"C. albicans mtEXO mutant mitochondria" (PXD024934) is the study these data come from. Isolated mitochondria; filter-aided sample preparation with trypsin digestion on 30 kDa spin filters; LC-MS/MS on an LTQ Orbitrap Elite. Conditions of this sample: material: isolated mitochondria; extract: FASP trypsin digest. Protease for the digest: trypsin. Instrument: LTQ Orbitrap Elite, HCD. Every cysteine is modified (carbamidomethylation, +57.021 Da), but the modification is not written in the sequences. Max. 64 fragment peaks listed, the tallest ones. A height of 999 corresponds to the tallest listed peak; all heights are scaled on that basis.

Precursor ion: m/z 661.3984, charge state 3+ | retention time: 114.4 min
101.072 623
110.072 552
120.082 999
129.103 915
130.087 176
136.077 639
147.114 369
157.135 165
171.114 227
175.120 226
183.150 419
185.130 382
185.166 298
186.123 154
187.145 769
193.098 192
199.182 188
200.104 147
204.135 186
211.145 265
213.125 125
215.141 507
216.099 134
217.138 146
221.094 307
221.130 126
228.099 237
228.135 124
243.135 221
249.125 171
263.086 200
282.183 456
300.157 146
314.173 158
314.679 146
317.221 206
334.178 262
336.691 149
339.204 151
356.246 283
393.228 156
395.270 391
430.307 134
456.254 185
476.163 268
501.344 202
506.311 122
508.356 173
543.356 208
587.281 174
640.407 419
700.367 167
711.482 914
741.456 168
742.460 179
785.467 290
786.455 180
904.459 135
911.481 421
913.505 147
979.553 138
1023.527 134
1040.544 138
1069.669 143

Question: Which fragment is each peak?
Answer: [(147.114, "y1 +K"), (204.135, "y2 +G"), (317.221, "y3 +L"), (430.307, "y4 +L"), (501.344, "y5 +A"), (711.482, "y7 +PI"), (356.246, "y7^2"), (1069.669, "y11"), (249.125, "b2 +FT"), (336.691, "b6^2"), (785.467, "b7 +I"), (129.103, "y1-H2O"), (130.087, "y1-NH3"), (186.123, "y2-H2O"), (221.130, "a2"), (282.183, "int PIA"), (339.204, "int PIQ"), (395.270, "int IPIA"), (508.356, "int PIALL"), (101.072, "Q immonium"), (120.082, "F immonium")]

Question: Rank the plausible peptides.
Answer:
1. FTKPTPIQSASIPIALLGK - 99%

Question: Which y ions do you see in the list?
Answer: y1, y2, y3, y4, y5, y7 and y11.

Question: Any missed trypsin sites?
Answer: Missed cleavages: none.

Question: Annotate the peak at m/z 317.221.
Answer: The annotation at m/z 317.221 is y3, which stands for the last 3 residues (LGK), charge 1+.

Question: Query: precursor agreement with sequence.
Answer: The calculated m/z equals 661.3943; accordingly, the error equals +6.1 ppm.